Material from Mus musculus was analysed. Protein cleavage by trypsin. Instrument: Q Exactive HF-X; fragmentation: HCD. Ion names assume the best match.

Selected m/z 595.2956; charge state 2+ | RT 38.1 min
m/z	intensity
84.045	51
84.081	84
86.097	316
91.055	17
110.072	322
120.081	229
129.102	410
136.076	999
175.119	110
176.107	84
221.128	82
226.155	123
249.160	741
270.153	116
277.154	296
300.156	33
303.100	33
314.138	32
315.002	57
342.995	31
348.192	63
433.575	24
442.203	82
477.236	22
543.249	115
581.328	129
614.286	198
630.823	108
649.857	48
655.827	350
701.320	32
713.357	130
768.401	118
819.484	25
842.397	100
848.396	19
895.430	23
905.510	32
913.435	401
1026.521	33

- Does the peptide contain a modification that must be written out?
  Yes, list a heavy SILAC label on K11.

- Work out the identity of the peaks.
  {"y2+ +DK(+8.01)": 270.15, "y4+ +GD": 442.20, "y5+ +T": 543.25, "y6+ +A": 614.29, "y7+ +V": 713.36, "y8+ +E": 842.40, "y9+ +A": 913.44, "y10+ +L": 1026.52, "b2+ +YL": 277.15, "b3+ +A": 348.19, "b4+ +E": 477.24, "y9-H2O+": 895.43, "a2+": 249.16, "internal AEV": 300.16, "E-H2O immonium": 84.05, "L/I immonium": 86.10, "Y immonium": 136.08}

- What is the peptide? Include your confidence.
  YLAEVATGDDK(+8.01), 0.99

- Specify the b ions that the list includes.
  b2, b3 and b4.

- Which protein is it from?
  14-3-3 protein sigma (Sfn, O70456), residues 130 to 140.